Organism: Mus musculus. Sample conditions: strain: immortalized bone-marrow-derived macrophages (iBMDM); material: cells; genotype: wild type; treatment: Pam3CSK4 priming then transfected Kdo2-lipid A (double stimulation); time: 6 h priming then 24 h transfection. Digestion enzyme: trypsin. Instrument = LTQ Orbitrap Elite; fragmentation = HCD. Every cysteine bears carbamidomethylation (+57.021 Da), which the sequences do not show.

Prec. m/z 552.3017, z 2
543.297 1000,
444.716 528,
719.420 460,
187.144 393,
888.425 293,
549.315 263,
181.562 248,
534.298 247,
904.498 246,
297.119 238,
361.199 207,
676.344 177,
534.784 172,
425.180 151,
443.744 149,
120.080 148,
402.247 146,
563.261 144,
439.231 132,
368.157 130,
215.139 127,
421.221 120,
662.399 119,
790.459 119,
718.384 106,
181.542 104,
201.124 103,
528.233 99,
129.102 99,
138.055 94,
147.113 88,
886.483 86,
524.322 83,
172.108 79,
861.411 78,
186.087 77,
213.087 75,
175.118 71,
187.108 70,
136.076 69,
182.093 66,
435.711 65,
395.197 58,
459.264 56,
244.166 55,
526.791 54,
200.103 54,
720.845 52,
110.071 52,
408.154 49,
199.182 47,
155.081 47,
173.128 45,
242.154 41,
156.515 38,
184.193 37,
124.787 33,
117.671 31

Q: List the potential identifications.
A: {"QANAGLFNLR": "near certain"}

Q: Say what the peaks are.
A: {"y1 +R": 175.12, "y3 +NL": 402.25, "y4 +F": 549.32, "y5 +L": 662.40, "y6 +G": 719.42, "y7 +A": 790.46, "y8 +N": 904.50, "b2 +QA": 200.10, "b2-H2O": 182.09, "b3-NH3": 297.12, "b4-NH3": 368.16, "b5-NH3": 425.18, "a2": 172.11, "precursor-H2O++": 543.30, "int. AN": 186.09, "imm(F)": 120.08}

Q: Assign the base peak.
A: m/z 543.297, ion precursor-H2O++, the whole peptide after loss of water.